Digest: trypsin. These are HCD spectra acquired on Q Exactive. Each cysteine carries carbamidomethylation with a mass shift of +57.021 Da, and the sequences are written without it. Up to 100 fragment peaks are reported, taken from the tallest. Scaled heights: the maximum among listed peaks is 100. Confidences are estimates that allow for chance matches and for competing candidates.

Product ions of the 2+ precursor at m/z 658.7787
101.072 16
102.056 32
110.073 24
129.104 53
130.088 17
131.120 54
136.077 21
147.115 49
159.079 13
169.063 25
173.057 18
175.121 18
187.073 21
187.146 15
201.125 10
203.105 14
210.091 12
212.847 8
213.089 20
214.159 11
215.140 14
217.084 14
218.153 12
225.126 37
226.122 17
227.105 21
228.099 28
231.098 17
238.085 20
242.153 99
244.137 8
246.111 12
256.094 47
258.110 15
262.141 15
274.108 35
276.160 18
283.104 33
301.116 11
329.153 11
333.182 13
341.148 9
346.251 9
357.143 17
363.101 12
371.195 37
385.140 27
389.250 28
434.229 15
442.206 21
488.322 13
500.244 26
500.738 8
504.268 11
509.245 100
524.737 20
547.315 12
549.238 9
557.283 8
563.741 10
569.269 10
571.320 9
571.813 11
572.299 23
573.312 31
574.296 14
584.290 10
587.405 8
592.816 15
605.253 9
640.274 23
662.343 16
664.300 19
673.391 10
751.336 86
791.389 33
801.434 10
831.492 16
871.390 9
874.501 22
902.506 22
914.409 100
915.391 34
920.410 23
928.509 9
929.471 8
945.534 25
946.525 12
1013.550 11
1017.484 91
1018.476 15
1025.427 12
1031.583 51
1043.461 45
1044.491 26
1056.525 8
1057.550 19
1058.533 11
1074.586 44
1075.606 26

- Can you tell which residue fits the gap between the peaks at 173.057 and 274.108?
  Spacing 101.051 -> threonine (T), residue mass 101.048.

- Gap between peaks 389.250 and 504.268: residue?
  Observed 115.018, residue mass 115.027, matched to aspartate (D).

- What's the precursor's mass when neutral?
  Computed: 1315.543 Da. Method: (m/z − 1.00728) × 2.

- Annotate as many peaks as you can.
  {"102.056": "immonium E", "129.104": "y1-H2O", "130.088": "y1-NH3", "136.077": "immonium Y", "147.115": "y1", "173.057": "b2", "246.111": "a3", "256.094": "b3-H2O", "274.108": "b3", "276.160": "y2", "363.101": "internal SCD", "385.140": "b4-H2O", "389.250": "y3", "504.268": "y4", "563.741": "y9-H2O++", "664.300": "y5", "751.336": "y6", "914.409": "y7", "1025.427": "y8-H2O", "1043.461": "y8"}

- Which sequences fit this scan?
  {"DGTEYSCDLEK": 0.99}

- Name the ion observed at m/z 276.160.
  The signal at m/z 276.160 is annotated y2: the last 2 residues (EK), charge 1+.

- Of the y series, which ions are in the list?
  y1, y2, y3, y4, y5, y6, y7 and y8.

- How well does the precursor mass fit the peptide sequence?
  Calculated m/z: 658.7692; error: +14.4 ppm.